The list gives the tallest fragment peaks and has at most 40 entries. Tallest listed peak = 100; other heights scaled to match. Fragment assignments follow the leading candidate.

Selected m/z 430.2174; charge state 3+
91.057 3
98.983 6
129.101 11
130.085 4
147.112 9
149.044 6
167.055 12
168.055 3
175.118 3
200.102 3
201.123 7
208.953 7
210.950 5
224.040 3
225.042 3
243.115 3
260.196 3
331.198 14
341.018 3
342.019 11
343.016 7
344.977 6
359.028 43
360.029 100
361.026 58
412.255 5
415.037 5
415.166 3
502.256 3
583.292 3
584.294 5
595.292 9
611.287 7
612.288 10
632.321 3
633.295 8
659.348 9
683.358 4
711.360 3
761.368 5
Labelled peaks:
y1 +K	147.11
y2 +L	260.20
y5 +DEQ	632.32
y6 +E	761.37
y8^2 +NK	502.26
y10^2 +GE	595.29
y1-17	130.09
a2	129.10
Top candidate: VGENKEDEQLK (0.90)
PTMs: none
Molecular formula: C53H89N15O22
Mass error: -0.2 ppm
Explained intensity: 11%
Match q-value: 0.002
Observed mass: 1287.630 Da

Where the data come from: The sample: organism: Saccharomyces cerevisiae. The digesting enzyme was trypsin. MS2 fragmentation method: HCD.